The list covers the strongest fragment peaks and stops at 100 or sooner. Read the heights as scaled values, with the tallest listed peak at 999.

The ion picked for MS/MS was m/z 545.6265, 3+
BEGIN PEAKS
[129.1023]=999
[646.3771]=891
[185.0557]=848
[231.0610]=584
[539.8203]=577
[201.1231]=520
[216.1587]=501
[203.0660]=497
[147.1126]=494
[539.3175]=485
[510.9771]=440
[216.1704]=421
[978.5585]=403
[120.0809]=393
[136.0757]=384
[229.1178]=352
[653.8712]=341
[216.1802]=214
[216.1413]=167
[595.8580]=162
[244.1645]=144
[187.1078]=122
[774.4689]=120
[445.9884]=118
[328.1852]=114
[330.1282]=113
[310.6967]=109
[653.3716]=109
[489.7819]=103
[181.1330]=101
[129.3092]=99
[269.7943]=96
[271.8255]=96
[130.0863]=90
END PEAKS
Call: DDVDIVGFKPTVTTK, 99%
Chemical formula: C73H119N17O25 | Theoretical neutral mass: 1633.8563 Da | Protein: Elongation factor Tu (tuf, B9L7I8) | Location: 246-260 | Order not fixed by the main ion series: G7-F8, P10-T14
Ions assigned: imm(F) at 120.08; y1-H2O at 129.10; y1-NH3 at 130.09; y1 at 147.11; a2 at 203.07; b2 at 231.06; int VDI at 328.19; b3 at 330.13; y9^2 at 489.78; y10^2 at 539.32; y10^2 iso1 at 539.82; y11^2 at 595.86; y6 at 646.38; y12^2 at 653.37; y7 at 774.47; y9 at 978.56

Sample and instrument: This one is from Nautilia sp. PV-1. Conditions of this sample: strain: PV-1; material: cells; genome: NZ_CP026530. Protein digestion was performed with trypsin. The experiment used Q Exactive HF as its mass spectrometer.